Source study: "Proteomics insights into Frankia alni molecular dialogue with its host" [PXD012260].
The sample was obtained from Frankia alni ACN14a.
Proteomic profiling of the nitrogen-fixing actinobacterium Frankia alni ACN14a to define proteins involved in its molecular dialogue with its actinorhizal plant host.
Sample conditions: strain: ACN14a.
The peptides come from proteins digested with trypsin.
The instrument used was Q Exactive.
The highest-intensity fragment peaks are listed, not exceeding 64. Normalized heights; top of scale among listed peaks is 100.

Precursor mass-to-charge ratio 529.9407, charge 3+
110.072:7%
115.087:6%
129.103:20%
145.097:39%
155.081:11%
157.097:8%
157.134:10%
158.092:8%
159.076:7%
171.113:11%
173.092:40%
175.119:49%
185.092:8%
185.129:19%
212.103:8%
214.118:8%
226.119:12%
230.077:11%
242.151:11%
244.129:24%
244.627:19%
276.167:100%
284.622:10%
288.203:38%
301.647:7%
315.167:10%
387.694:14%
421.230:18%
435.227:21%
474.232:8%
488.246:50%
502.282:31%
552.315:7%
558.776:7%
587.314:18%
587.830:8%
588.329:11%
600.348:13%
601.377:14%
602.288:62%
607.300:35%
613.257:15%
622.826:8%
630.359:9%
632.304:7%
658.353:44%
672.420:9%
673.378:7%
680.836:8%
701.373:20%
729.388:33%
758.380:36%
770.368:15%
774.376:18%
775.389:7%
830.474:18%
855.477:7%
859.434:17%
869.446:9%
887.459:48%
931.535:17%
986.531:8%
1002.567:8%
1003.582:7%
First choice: SRETLAATGVNPDTR
Chance of being right: 99%
PTMs: none; Theoretical neutral mass: 1586.8012 Da; Precursor mass error: -0.6 ppm; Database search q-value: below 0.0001; From protein: Small ribosomal subunit protein uS13 (rpsM, Q0RRP6); Position in protein: 30-44; Neutral mass: 1586.800 Da; Order taken from the database: S1-T4, P12-D13
Ion assignments: 129.103 int(GV-28) | 145.097 int(AT-28) | 155.081 int(AT-18) | 157.097 int(GV) | 157.134 int(LA-28) | 158.092 y1-17 | 159.076 int(TG) | 173.092 int(AT) | 175.119 y1 | 185.129 int(LA) | 212.103 int(NP) | 214.118 int(VN) | 226.119 int(AAT-18) | 244.129 int(AAT) | 244.627 y4^2 | 276.167 y2 | 301.647 y5^2 | 435.227 b9-18^2 | 474.232 b4 | 488.246 y4 | 587.314 b5 | 602.288 y5 | 630.359 a6 | 658.353 b6 | 729.388 b7 | 758.380 y7 | 859.434 y8 | 869.446 b9-18 | 887.459 b9 | 986.531 b10